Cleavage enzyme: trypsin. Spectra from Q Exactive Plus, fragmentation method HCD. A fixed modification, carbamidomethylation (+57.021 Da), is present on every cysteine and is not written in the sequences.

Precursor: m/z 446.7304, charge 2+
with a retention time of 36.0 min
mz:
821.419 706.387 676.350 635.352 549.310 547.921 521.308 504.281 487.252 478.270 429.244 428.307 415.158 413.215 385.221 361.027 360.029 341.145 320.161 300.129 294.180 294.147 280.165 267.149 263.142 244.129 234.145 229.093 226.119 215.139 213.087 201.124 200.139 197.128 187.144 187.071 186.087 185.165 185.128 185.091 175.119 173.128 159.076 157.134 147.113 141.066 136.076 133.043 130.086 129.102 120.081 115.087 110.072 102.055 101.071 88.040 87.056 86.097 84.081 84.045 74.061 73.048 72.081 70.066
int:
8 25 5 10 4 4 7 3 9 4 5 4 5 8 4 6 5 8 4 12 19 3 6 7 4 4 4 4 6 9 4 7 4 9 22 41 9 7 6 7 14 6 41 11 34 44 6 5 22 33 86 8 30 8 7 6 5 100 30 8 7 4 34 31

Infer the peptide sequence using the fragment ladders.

The neutral mass calculated from the precursor m/z 446.7304 and charge 2+ is 891.446 Da.

y ions in order from the C-terminus, measured from water plus a proton (19.018):
y1 147.113: +128.095 = K
y2 294.180: +147.067 = F
y4 521.308: +227.128 = perhaps A + R, or L/I + N, or Q + V (order unknown)
y5 635.352: +114.044 = N
y6 706.387: +71.035 = A
y7 821.419: +115.032 = D
Final y -> MH+: 71.03 = A

That gives ADAN[gap 227.128]FK; these steps do not settle the rest.

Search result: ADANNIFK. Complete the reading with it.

- NI: calculated 227.127, observed 227.128
Its calculated mass is 891.445 Da, and the precursor gives 891.446.

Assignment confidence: secure
Peak identities: y1 147.11, y2 294.18, y4 521.31, y5 635.35, y6 706.39, y7 821.42, b2 187.07, y1-H2O 129.10, y1-NH3 130.09, y4-NH3 504.28, a2 159.08, internal AN 186.09, internal NN 229.09, internal ANN 300.13, internal ANNI 413.22, internal DANN 415.16, immonium K-NH3 84.08, immonium L/I 86.10, immonium N 87.06, immonium D 88.04, immonium F 120.08